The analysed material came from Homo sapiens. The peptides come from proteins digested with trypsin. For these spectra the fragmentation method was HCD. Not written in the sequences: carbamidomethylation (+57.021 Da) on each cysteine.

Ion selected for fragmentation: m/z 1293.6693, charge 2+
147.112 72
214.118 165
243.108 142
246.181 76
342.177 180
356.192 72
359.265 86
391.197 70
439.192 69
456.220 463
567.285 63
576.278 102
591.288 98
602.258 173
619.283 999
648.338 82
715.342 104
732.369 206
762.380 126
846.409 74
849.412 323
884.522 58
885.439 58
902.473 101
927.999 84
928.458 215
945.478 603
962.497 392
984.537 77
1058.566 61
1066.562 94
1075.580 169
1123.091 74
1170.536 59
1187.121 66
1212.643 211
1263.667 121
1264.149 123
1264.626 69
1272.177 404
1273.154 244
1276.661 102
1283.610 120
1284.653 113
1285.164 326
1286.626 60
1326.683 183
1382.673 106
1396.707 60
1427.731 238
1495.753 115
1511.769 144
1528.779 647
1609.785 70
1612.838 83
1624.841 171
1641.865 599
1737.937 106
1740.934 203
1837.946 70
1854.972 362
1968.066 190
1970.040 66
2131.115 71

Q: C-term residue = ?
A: Lysine, symbol K.

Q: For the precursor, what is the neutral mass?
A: 2585.324 Da; that is (m/z − 1.00728) times 2.

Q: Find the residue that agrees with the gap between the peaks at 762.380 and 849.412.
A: A gap of 87.032 fits serine (S), residue mass 87.032.

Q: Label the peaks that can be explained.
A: {"147.112": "y1", "246.181": "y2", "359.265": "y3", "648.338": "y5", "762.380": "y6", "849.412": "y7", "962.497": "y8", "1075.580": "y9", "1212.643": "y10", "1326.683": "y11", "1427.731": "y12", "1528.779": "y13", "1641.865": "y14", "1740.934": "y15", "1854.972": "y16", "927.999": "y16++", "1968.066": "y17", "984.537": "y17++", "2131.115": "y18", "1123.091": "y19++", "1187.121": "y20++", "214.118": "b2", "342.177": "b3", "456.220": "b4", "619.283": "b5", "732.369": "b6", "846.409": "b7", "945.478": "b8", "1058.566": "b9", "1511.769": "b13", "1624.841": "b14", "1737.937": "b15", "1837.946": "y16-NH3", "439.192": "b4-NH3", "602.258": "b5-NH3", "715.342": "b6-NH3", "928.458": "b8-NH3", "591.288": "a5", "1284.653": "parent-H2O++", "1285.164": "parent-NH3++", "243.108": "int QN", "356.192": "int LQN", "391.197": "int NYL"}

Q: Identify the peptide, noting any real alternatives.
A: [Carbamyl]-GLQNYLNVITTNHILSNCELVK - 0.99